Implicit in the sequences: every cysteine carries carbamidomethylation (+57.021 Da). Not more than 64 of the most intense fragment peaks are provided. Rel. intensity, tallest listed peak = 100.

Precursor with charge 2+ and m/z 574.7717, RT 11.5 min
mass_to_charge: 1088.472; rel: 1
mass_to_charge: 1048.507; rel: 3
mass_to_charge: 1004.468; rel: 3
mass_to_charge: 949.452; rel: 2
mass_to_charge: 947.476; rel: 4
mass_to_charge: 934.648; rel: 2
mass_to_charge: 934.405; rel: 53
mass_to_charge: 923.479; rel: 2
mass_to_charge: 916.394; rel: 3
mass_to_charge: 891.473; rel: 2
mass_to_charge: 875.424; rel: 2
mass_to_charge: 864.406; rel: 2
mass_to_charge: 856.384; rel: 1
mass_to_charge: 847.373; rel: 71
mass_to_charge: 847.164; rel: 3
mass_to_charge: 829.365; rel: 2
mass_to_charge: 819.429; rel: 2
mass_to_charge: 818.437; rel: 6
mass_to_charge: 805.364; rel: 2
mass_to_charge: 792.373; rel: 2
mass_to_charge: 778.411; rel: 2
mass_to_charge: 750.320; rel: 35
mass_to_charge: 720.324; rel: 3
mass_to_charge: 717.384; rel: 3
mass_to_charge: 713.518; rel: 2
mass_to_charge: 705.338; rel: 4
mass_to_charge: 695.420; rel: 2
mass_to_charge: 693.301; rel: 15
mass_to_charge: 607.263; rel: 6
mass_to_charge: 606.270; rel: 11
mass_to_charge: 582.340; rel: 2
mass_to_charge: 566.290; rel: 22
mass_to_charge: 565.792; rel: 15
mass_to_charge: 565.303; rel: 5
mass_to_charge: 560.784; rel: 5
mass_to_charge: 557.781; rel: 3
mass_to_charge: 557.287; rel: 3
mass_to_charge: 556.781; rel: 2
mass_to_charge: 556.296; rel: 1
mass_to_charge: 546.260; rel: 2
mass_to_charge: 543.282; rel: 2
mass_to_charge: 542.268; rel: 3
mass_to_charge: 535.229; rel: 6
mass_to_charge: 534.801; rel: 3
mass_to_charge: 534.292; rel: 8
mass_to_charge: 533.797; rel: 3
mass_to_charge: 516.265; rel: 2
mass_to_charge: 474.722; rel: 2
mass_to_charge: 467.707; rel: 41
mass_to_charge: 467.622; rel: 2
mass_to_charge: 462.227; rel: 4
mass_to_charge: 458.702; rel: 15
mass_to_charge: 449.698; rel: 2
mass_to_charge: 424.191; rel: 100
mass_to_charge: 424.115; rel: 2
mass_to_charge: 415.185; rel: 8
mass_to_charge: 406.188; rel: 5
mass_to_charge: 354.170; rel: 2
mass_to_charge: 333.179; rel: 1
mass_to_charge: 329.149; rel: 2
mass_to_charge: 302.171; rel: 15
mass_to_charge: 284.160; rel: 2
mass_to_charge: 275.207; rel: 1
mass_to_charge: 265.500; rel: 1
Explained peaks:
406.188	y3 +CAR
535.229	y4 +E
606.270	y5 +A
693.301	y6 +S
750.320	y7 +G
847.373	y8 +P
424.191	y8^2+
934.405	y9 +S
467.707	y9^2+
302.171	b3 +TLS
543.282	b6 +PGS
829.365	y8-H2O
415.185	y8-H2O^2+
916.394	y9-H2O
458.702	y9-H2O^2+
284.160	b3-H2O
What it could be: {"TLSPGSAECAR": 0.99}
Mods: only the fixed ones
Elemental formula: C45H77N15O18S
Theoretical neutral mass: 1147.5292 Da
Share of listed intensity explained: 71%
Bond coverage: 7 of 10
Protein: Tetratricopeptide repeat protein (MXAN_3218, Q1D7F6)
Order taken from the database: T1-L2, C9-R11

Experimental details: This one is from Myxococcus xanthus DK 1622. Recorded for this sample: strain: DK1622 background; material: cells. Enzyme used for proteolysis: trypsin. The instrument was Orbitrap Exploris 480, and the fragmentation method was HCD.